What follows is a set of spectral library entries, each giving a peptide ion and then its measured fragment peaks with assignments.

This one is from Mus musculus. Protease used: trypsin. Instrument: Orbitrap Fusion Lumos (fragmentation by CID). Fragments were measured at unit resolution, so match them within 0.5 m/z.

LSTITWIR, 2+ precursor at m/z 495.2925
175.17	2	y1
201.16	5	b2
284.25	4	b3-H2O
288.27	3	y2
310.26	2	?
311.26	3	?
339.24	3	?
367.28	7	?
369.59	2	?
381.24	2	?
382.35	6	?
386.50	100	y6-H2O²⁺
387.51	4	?
395.35	6	?
396.24	5	?
397.35	7	b4-H2O
410.31	3	?
415.30	6	b4
425.37	3	?
433.81	7	?
434.50	2	?
439.48	2	?
450.34	2	?
452.43	3	?
456.09	2	?
459.00	2	?
460.17	2	?
462.30	4	?
466.20	2	?
467.42	8	?
468.58	3	?
472.44	2	?
473.45	3	?
474.35	11	y3
475.42	4	y3 M+1
476.50	3	?
477.37	100	?
478.00	56	?
479.22	4	?
480.47	6	?
481.49	6	?
484.16	3	?
486.43	50	parent-H2O²⁺
487.13	33	?
488.61	2	?
489.65	6	?
516.35	3	b5
563.52	2	?
575.42	21	y4
576.38	8	y4 M+1
610.48	3	?
619.47	8	?
620.36	2	?
623.41	9	?
624.41	4	?
635.23	2	?
637.13	10	?
680.49	3	?
688.54	5	y5
689.53	2	y5 M+1
789.58	18	y6
790.62	10	y6 M+1
815.57	2	b7
876.60	3	y7
How sure: 99%